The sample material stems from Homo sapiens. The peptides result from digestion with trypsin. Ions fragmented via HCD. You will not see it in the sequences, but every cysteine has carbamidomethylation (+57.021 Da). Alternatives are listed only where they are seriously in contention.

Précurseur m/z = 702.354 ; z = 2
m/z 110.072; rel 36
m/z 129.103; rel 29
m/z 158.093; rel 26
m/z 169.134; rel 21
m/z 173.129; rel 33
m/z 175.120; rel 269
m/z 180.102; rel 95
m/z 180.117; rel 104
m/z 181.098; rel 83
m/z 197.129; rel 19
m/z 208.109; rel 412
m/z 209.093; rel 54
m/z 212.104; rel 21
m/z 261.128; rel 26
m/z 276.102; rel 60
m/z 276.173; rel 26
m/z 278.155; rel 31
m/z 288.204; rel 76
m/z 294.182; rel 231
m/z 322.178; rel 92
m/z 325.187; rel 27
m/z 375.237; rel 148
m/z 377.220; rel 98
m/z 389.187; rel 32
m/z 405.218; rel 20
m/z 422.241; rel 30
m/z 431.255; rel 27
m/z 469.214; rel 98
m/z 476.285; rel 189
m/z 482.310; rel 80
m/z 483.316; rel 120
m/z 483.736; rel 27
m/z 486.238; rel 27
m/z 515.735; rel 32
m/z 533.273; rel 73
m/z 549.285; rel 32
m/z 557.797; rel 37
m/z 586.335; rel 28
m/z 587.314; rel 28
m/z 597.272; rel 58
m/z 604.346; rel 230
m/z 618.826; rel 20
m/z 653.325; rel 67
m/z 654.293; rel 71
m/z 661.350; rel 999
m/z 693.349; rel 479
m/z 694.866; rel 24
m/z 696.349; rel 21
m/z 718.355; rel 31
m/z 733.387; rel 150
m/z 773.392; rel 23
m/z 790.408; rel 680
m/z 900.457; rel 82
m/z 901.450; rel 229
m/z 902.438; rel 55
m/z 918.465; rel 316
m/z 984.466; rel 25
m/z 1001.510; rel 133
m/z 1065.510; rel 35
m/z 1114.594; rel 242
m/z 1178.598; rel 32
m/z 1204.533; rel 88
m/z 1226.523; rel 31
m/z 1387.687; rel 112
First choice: QPLM[+15.9949]QGEQTSIR
Chance of being right: 0.99
Mods: oxidation on M4
Calculated mass: 1402.6875 Da
Share of listed intensity explained: 61%
Cleavages seen: 10 of 11
Protein: Kelch-like protein 34 (KLHL34, Q8N239)
Position in protein: 265-276
Annotated peaks: 158.093 = y1-NH3, 175.120 = y1, 208.109 = b2-H2O, 209.093 = b2-NH3, 261.128 = int(LM[+15.9949]), 276.102 = int(M[+15.9949]Q), 288.204 = y2, 322.178 = b3-NH3, 375.237 = y3, 389.187 = int(LM[+15.9949]Q), 422.241 = b4-CH4SO, 469.214 = b4-NH3, 476.285 = y4, 486.238 = b4, 586.335 = y5-H2O, 587.314 = y5-NH3, 597.272 = b5-NH3, 604.346 = y5, 654.293 = b6-NH3, 693.349 = precursor-H2O++, 733.387 = y6, 773.392 = y7-NH3, 790.408 = y7, 900.457 = y8-H2O, 901.450 = y8-NH3, 918.465 = y8, 1001.510 = y9-CH4SO, 1065.510 = y9, 1114.594 = y10-CH4SO, 1178.598 = y10